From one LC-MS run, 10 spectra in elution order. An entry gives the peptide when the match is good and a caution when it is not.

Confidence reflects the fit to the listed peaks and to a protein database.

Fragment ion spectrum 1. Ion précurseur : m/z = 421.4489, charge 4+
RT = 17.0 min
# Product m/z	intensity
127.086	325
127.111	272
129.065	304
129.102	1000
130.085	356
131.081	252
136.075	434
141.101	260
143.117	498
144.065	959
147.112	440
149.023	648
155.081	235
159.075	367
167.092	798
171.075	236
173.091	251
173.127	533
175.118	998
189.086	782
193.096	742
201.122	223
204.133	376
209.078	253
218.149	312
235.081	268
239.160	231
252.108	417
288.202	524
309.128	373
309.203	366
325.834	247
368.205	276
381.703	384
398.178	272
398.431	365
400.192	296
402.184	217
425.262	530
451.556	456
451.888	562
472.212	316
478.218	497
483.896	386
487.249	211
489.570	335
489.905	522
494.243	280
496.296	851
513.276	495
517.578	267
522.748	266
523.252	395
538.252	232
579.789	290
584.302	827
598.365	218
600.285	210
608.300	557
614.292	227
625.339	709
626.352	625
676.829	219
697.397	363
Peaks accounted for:
y1	175.118
y2	288.202
y3	425.262
y4	496.296
y5	625.339
y6++	381.703
y10++	579.789
y8-NH3++	494.243
Candidate sequences:
#1 [Carbamidomethyl]-DTNHGPQNHEAHLR, 0.30
#2 DTNHGPQNH[Carbamidomethyl]EAHLR, 0.20
#3 DTNH[Carbamidomethyl]GPQNHEAHLR, 0.15

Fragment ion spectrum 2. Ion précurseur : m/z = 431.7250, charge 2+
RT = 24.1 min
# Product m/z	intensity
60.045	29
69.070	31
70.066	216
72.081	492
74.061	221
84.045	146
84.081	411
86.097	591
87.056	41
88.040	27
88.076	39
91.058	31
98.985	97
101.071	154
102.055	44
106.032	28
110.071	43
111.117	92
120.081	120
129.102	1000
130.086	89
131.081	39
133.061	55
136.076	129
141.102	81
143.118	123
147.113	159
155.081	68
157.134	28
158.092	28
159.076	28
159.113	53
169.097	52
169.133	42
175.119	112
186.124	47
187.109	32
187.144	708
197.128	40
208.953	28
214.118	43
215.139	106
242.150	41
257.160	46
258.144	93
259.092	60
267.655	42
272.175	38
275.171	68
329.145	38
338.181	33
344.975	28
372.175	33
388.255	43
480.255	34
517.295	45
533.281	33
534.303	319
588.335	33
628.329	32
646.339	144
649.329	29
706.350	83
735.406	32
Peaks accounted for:
y1	175.119
y2	338.181
y4	534.303
y4++	267.655
y5	649.329
y6	706.350
b2	214.118
b3	329.145
y1-NH3	158.092
a1	129.102
a2	186.124
imm. P	70.066
imm. V	72.081
imm. D	88.040
imm. Y	136.076
Candidate sequences:
#1 [Carbamidomethyl]-VGDPVYR, 0.55

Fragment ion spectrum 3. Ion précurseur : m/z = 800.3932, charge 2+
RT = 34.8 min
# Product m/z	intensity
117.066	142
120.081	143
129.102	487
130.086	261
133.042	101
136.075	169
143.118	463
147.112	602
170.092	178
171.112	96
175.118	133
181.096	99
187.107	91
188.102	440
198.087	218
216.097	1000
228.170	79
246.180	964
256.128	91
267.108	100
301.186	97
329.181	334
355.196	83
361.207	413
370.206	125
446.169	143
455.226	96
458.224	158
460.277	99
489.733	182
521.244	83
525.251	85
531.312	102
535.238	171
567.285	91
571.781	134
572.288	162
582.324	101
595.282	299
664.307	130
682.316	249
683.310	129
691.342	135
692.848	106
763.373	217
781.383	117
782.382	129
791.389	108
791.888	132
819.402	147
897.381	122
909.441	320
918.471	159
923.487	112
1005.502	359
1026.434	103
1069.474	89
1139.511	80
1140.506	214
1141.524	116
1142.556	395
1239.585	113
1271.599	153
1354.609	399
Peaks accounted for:
y1	147.112
y2	246.180
y3	361.207
y4	460.277
y5	531.312
y6	691.342
y7	819.402
y8	918.471
y9	1005.502
y10	1142.556
y10++	571.781
y11	1271.599
y12++	692.848
b2	216.097
b3	329.181
b4	458.224
b5	595.282
b6	682.316
b7	781.383
b8	909.441
b8++	455.226
b9	1069.474
b9++	535.238
b10	1140.506
b11	1239.585
b12	1354.609
y1-H2O	129.102
y1-NH3	130.086
y2-H2O	228.170
b2-H2O	198.087
b6-H2O	664.307
b7-H2O	763.373
a1	117.066
a2	188.102
a3	301.186
a5	567.285
precursor-H2O++	791.389
int. AV-CO	143.118
int. AV	171.112
int. SV	187.107
int. EH	267.108
int. C[Carbamidomethyl]AVD	446.169
imm. C(cam)	133.042
y10++ 13C	572.288
precursor-H2O++ 13C	791.888
Candidate sequences:
#1 [Carbamidomethyl]-SALEHSVQC[Carbamidomethyl]AVDVK, 0.65

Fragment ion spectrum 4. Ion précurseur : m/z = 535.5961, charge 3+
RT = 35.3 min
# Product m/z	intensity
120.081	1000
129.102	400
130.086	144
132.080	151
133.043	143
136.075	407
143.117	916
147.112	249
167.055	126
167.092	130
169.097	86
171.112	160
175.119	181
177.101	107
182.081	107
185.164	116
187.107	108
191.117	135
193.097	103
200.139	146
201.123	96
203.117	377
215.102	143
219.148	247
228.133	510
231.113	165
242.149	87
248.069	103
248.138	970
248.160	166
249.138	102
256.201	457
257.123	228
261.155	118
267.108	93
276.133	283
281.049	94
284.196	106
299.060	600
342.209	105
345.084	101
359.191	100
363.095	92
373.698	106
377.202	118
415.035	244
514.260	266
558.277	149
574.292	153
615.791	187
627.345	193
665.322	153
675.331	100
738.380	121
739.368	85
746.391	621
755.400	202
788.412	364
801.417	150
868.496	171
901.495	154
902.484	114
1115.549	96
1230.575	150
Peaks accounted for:
y1	147.112
y2	248.160
y3	377.202
y4	514.260
y5	627.345
y6	755.400
y9	1115.549
y9++	558.277
y10	1230.575
y10++	615.791
y11++	665.322
b2	276.133
y1-H2O	129.102
y1-NH3	130.086
y3-H2O	359.191
y6-NH3	738.380
a2	248.138
int. DSC[Carbamidomethyl]-H2O	345.084
int. DSC[Carbamidomethyl]	363.095
imm. F	120.081
imm. C(cam)	133.043
Candidate sequences:
#1 [Carbamidomethyl]-AFVDSC[Carbamidomethyl]LQLHETK, 0.65

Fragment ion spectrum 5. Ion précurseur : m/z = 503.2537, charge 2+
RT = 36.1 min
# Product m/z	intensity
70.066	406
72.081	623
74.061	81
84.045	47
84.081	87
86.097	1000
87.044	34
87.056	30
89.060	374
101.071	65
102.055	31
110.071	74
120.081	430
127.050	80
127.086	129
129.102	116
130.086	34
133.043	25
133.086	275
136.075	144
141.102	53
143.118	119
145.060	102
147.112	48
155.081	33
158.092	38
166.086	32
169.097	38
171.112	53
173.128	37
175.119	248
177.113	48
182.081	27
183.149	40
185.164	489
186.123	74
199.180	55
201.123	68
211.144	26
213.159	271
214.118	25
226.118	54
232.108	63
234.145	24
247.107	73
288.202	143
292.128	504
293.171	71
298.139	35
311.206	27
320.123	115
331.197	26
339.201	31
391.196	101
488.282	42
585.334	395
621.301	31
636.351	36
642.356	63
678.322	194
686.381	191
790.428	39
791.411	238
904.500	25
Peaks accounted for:
y1	175.119
y2	288.202
y4	488.282
y5	585.334
y5++	293.171
y6	686.381
b2	320.123
y1-NH3	158.092
a1	145.060
a2	292.128
int. PA-CO	141.102
int. PA	169.097
int. PAE	298.139
imm. P	70.066
imm. T	74.061
imm. E-H2O	84.045
imm. L/I	86.097
imm. E	102.055
imm. F	120.081
Candidate sequences:
#1 [Carbamidomethyl]-DFTPAELR, 0.50
#2 D[Carbamidomethyl]FTPAELR, 0.05

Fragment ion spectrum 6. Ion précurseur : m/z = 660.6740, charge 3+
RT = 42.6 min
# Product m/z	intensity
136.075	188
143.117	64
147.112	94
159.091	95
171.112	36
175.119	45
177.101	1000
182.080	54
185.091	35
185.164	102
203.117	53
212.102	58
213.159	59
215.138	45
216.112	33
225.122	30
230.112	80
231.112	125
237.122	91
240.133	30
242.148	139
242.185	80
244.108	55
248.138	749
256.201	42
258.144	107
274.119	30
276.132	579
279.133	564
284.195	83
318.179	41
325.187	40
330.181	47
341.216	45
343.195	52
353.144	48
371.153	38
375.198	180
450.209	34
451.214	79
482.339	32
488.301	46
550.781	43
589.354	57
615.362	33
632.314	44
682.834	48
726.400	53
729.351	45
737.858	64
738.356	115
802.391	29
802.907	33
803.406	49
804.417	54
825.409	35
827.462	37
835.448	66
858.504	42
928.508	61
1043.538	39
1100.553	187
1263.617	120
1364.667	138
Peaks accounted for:
y1	147.112
y4	488.301
y5	589.354
y6	726.400
y7	827.462
y8	928.508
y9	1043.538
y10	1100.553
y10++	550.781
y11	1263.617
y11++	632.314
y12	1364.667
y12++	682.834
b2	276.132
b3	375.198
b14++	803.406
y2-H2O	258.144
b13-H2O++	737.858
b13-NH3++	738.356
a1	177.101
a2	248.138
int. AV-CO	143.117
int. AV	171.112
int. VL-CO	185.164
int. QT-H2O	212.102
int. VL	213.159
int. TL	215.138
int. QT	230.112
int. LQ	242.148
int. AVL	284.195
int. LQT-H2O	325.187
int. VLQ	341.216
int. LQT	343.195
imm. Y	136.075
Candidate sequences:
#1 [Carbamidomethyl]-FAVLQTYGDTTHTLVEK, 0.70

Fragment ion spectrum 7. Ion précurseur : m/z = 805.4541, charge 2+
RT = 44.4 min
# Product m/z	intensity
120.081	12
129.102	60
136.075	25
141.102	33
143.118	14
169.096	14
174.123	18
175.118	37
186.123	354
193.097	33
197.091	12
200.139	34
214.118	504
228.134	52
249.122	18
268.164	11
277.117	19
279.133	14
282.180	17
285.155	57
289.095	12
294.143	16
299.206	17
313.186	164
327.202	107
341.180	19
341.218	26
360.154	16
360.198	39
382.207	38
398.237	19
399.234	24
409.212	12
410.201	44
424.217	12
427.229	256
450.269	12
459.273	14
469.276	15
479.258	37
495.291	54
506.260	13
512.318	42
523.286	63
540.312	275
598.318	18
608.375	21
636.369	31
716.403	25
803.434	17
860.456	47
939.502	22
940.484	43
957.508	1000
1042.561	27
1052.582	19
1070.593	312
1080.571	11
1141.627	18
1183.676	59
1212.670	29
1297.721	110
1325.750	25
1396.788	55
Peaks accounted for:
y1	175.118
y3	360.198
y7	716.403
y8	803.434
y9	860.456
y10	957.508
y10++	479.258
y11	1070.593
y12	1183.676
y13	1297.721
y14	1396.788
b2	214.118
b3	313.186
b4	427.229
b5	540.312
y10-H2O	939.502
y10-NH3	940.484
y11-H2O	1052.582
b4-NH3	410.201
b5-NH3	523.286
b6-NH3	636.369
a2	186.123
a4	399.234
a5	512.318
int. NI-CO	200.139
int. NI	228.134
int. LPG	268.164
int. VGQ	285.155
int. VNI	327.202
int. NIL	341.218
int. LVGQ	398.237
Candidate sequences:
#1 [Carbamidomethyl]-GVVNILPGSGSLVGQR, 0.60

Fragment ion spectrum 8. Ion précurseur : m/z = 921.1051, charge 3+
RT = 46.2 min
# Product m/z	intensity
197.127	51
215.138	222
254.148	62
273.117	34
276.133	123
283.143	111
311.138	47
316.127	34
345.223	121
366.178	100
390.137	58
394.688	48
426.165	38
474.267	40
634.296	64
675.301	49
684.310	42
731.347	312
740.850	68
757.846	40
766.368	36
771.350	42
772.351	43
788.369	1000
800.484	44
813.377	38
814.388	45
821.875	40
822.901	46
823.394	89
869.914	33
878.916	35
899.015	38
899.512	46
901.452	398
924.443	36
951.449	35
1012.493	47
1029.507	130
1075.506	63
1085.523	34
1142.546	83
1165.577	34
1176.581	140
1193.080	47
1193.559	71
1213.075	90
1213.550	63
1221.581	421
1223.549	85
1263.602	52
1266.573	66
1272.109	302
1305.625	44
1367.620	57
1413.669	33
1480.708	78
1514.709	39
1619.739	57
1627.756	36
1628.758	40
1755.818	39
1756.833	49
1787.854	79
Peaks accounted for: no ion series assigned
Candidate sequences: no confident match

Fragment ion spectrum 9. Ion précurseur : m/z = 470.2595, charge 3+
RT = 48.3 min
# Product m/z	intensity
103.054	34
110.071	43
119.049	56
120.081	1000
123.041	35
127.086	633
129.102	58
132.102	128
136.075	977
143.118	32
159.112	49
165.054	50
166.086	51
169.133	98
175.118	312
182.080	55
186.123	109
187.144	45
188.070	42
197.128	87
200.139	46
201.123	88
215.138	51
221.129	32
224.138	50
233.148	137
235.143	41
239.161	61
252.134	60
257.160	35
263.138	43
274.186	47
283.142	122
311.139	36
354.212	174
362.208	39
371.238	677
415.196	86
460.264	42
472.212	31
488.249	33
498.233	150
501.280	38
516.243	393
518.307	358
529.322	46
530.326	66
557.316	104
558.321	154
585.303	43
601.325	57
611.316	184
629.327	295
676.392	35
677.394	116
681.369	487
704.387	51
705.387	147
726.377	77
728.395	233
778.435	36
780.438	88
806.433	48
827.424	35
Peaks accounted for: no ion series assigned
Candidate sequences: no reliable match

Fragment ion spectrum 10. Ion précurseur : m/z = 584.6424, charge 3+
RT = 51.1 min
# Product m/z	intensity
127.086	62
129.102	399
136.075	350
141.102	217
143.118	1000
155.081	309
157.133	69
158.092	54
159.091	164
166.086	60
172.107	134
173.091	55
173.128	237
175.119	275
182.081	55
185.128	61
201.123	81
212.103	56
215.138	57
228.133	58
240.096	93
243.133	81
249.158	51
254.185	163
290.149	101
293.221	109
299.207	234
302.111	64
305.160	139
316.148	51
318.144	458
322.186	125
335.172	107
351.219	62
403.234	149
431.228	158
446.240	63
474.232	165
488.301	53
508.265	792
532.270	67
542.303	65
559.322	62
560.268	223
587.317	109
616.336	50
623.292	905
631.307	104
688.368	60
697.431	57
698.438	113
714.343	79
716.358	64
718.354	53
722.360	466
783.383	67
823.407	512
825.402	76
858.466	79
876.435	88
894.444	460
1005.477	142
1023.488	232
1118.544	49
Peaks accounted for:
y1	175.119
y2	322.186
y3	508.265
y4	623.292
y5	722.360
y6	823.407
y7	894.444
y8	1023.488
b2	299.207
b7	858.466
y1-NH3	158.092
y2-NH3	305.160
y7-H2O	876.435
y8-H2O	1005.477
y12-H2O++	718.354
b2-H2O++	141.102
a1	143.118
int. PG-CO	127.086
int. PG	155.081
int. AT	173.091
int. TV-CO	173.128
int. TV	201.123
int. LE-CO	215.138
int. LE	243.133
int. DW	302.111
int. TVD	316.148
int. PGY	318.144
int. PGYL	431.228
int. KPGY	446.240
int. PGYLE	560.268
int. PGYLEA	631.307
imm. Y	136.075
imm. W	159.091
Candidate sequences:
#1 [Carbamidomethyl]-LKPGYLEATVDWFR, 0.70

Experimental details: Runs compare knockout and wild-type samples across two acquisition batches. The later batch pairs liver and lung samples from individual knockout and wild-type animals; the earlier batch splits samples into H and L groups. The sample: genotype: wild type; material: liver. The peptides result from digestion with trypsin. The technique used to fragment the peptides was HCD.